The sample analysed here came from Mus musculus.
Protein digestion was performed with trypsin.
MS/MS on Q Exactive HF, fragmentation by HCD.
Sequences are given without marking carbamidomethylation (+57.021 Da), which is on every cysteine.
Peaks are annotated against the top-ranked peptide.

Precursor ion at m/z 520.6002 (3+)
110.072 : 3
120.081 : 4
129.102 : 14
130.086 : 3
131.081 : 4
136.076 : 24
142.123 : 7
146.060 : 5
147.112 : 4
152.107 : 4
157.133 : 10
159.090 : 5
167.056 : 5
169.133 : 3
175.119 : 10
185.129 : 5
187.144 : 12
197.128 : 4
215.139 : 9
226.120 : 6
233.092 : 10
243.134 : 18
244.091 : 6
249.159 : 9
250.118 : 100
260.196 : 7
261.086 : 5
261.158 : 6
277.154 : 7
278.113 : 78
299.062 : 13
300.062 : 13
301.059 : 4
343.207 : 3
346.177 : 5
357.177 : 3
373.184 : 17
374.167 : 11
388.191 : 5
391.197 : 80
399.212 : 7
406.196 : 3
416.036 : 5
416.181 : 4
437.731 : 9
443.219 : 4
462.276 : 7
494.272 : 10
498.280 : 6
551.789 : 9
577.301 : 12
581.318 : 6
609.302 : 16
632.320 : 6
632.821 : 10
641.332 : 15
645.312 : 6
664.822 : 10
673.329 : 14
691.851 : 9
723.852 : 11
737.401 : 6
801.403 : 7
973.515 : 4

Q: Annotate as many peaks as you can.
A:
y1	175.119
a2	187.144
b2-H2O	197.128
b2	215.139
y3	343.207
y7^2+	437.731
y8-CH4SO^2+	462.276
y8^2+	494.272
y9^2+	551.789
b10^2+	609.302
y11-CH4SO^2+	641.332
y11-NH3^2+	664.822
y11^2+	673.329
y12-CH4SO^2+	691.851
y12^2+	723.852

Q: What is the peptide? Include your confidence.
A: LTQDDLEM[Oxidation]VRPAR [0.99]

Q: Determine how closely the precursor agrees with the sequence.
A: Taking 520.5997 as the calculated m/z, the error equals +0.9 ppm.